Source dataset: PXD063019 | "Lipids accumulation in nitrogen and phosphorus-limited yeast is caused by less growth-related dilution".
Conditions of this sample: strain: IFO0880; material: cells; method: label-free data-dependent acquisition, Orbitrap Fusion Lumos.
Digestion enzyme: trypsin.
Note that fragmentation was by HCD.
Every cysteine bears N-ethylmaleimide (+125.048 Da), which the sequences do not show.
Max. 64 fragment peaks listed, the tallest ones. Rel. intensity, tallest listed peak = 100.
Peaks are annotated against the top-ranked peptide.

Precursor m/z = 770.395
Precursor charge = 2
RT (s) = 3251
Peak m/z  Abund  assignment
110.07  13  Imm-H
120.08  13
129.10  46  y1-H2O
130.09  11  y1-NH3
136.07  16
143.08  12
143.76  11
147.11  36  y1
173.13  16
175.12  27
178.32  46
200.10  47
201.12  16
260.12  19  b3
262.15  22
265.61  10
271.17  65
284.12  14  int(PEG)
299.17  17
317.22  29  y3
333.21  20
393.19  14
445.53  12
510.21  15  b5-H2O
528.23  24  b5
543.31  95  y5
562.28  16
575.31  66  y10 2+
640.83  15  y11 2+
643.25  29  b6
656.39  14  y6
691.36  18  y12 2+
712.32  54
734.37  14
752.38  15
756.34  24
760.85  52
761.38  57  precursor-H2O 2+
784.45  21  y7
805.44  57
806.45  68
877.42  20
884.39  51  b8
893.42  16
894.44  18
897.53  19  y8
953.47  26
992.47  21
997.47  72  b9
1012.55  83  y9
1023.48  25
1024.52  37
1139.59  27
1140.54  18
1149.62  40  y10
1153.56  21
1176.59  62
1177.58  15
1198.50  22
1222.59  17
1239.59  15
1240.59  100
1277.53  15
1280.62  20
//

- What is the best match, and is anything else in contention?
  TGTMHDIQLPEGLK
Match probability: 99%

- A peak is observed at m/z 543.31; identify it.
  The peak at m/z 543.31 is the ion y5, which here means the last 5 residues (PEGLK), charge 1+.

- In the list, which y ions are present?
  y1, y3, y5, y6, y7, y8, y9, y10, y11 and y12.